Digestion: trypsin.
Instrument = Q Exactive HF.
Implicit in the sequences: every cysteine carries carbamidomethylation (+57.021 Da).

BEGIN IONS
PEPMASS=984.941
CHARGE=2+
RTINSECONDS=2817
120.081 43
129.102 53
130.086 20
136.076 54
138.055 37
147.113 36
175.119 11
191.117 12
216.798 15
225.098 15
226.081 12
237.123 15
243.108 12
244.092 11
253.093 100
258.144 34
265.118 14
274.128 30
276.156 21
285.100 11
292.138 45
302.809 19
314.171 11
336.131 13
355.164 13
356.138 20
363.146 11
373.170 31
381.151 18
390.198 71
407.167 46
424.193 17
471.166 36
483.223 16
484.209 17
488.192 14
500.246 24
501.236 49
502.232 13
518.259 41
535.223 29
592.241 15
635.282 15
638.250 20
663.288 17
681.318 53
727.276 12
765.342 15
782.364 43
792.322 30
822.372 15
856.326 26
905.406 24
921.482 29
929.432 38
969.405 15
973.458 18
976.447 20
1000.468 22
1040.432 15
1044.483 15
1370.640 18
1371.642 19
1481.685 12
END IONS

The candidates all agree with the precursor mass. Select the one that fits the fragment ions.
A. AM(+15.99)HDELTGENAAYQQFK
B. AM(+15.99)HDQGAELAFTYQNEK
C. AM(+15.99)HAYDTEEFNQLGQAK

B, AM(+15.99)HDQGAELAFTYQNEK.

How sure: very strong, 99%
Fragment matches:
120.081 Imm-F
129.102 y1-H2O
130.086 y1-NH3
136.076 Imm-Y
147.113 y1
225.098 int. HD-CO
237.123 int. TY-CO
243.108 int. QN
244.092 int. DQ
253.093 int. HD
258.144 y2-H2O
265.118 int. TY
276.156 y2
285.100 int. M(+15.99)H
292.138 b3-CH4SO
314.171 int. AEL
356.138 b3
373.170 y3-NH3
381.151 int. HDQ
390.198 y3
407.167 b4-CH4SO
471.166 b4
483.223 int. AFTY
500.246 y4-H2O
501.236 y4-NH3
518.259 y4
535.223 b5-CH4SO
663.288 b7-CH4SO
681.318 y5
727.276 b7
765.342 y6-NH3
782.364 y6
792.322 b8-CH4SO
856.326 b8
905.406 b9-CH4SO
929.432 y7
969.405 b9
976.447 b10-CH4SO
1000.468 y8
1040.432 b10
1370.640 y12
1371.642 y12 iso1
1481.685 y13-NH3